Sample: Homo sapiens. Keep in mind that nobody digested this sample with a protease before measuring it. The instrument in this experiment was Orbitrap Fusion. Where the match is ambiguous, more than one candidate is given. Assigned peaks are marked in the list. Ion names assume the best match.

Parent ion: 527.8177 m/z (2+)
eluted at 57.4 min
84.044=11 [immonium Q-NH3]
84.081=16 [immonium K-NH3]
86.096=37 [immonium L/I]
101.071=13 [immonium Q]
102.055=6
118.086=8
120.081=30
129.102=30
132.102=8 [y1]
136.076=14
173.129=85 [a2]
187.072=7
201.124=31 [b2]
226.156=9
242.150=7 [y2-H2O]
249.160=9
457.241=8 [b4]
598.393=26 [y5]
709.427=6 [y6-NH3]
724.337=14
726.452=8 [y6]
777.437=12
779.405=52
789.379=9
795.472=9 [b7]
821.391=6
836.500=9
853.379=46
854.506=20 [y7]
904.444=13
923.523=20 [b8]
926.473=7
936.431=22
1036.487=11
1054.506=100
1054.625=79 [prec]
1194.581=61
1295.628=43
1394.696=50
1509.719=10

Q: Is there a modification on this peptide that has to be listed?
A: Modifications to report: none.

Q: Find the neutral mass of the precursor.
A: Applying (m/z − 1.00728) × 2 yields 1053.621 Da.

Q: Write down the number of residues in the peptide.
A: The peptide has 9 residues.

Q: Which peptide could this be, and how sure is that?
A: SLQQPKIQL
How sure: near certain
Other contenders: nothing close

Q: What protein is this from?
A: Meiosis regulator and mRNA stability factor 1 (MARF1, Q9Y4F3), residues 85 to 93.